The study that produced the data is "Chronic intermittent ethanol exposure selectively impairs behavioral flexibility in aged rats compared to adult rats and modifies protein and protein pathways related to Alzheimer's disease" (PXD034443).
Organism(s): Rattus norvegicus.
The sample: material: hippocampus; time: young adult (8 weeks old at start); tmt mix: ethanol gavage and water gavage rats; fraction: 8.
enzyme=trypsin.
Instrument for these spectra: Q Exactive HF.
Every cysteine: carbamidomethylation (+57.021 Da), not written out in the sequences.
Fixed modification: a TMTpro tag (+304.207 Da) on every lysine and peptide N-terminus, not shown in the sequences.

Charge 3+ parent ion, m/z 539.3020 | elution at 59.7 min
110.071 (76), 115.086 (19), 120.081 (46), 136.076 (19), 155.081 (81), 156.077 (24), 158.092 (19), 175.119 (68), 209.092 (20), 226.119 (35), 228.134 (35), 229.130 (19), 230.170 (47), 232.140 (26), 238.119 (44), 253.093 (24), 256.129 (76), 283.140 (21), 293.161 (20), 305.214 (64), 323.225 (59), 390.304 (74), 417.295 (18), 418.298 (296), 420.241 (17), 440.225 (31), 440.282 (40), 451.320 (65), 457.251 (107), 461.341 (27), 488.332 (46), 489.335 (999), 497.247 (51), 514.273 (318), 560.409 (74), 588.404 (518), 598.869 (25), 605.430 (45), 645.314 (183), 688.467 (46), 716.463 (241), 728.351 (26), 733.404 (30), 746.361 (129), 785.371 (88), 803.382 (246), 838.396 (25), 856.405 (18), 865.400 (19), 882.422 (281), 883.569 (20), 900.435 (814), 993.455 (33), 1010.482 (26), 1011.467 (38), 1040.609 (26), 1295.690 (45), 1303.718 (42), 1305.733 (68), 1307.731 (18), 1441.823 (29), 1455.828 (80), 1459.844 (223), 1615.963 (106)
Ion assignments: 175.119 is y1 +R | 232.140 is y2 +G | 457.251 is y4 +PQ | 229.130 is y4²⁺ | 514.273 is y5 +G | 645.314 is y6 +M | 746.361 is y7 +T | 803.382 is y8 +G | 900.435 is y9 +P | 418.298 is b1 +I | 489.335 is b2 +A | 588.404 is b3 +V | 716.463 is b4 +Q | 158.092 is y1-NH3 | 440.225 is y4-NH3 | 497.247 is y5-NH3 | 728.351 is y7-H2O | 785.371 is y8-H2O | 882.422 is y9-H2O | 1010.482 is y10-H2O | 1011.467 is y10-NH3 | 390.304 is a1 | 461.341 is a2 | 560.409 is a3 | 688.467 is a4 | 155.081 is internal PG | 226.119 is internal QP | 228.134 is internal VQ | 238.119 is internal PGT-H2O | 256.129 is internal PGT | 283.140 is internal QPG | 305.214 is tag ion
Likeliest peptide: IAVQPGTMGPQGR
Match probability: 99%
Chemical formula: C63[13C]7H119N19[15N]2O20S
Calculated monoisotopic mass: 1614.8837 Da
Mass error: +0.3 ppm
Bonds covered: 11 of 12
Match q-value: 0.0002
Precursor neutral mass: 1614.884 Da
Residues the ladder does not order: P10-Q11